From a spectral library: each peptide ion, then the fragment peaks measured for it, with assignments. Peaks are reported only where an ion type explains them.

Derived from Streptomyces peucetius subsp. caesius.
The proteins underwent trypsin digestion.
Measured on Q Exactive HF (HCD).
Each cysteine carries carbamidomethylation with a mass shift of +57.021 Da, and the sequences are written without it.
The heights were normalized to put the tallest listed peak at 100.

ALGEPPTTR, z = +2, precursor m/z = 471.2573
{70.066, 28} = P immonium
{84.045, 10} = E-H2O immonium
{86.097, 64} = L/I immonium
{102.055, 7} = E immonium
{143.119, 4} = internal LG-CO
{157.134, 100} = a2
{159.076, 6} = internal GE-CO
{171.113, 6} = internal LG
{175.119, 17} = y1
{185.129, 42} = b2
{187.072, 17} = internal GE
{237.638, 5} = y4^2+
{242.150, 25} = b3
{286.165, 32} = y5^2+
{300.157, 6} = internal LGE
{343.198, 7} = a4
{371.191, 4} = b4
{474.269, 16} = y4
{554.299, 6} = y5-NH3
{571.321, 98} = y5
{757.384, 26} = y7
Assignment confidence: 0.98

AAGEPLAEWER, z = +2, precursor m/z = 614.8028
{86.097, 8} = L/I immonium
{102.055, 6} = E immonium
{115.087, 19} = a2
{129.066, 5} = internal AG
{143.082, 31} = b2
{159.076, 9} = internal GE-CO
{175.119, 16} = y1
{183.149, 21} = internal PL-CO
{187.071, 24} = internal GE
{200.103, 35} = b3
{209.091, 5} = internal EP-H2O
{211.145, 10} = internal PL
{227.102, 5} = internal EP
{258.110, 8} = internal AGE
{284.126, 4} = internal GEP
{301.150, 8} = a4
{304.164, 5} = y2
{329.146, 9} = b4
{450.731, 29} = y7^2+
{490.243, 10} = y3
{619.281, 13} = y4
{690.321, 32} = y5
{803.401, 14} = y6
{900.458, 100} = y7
Assignment confidence: 0.99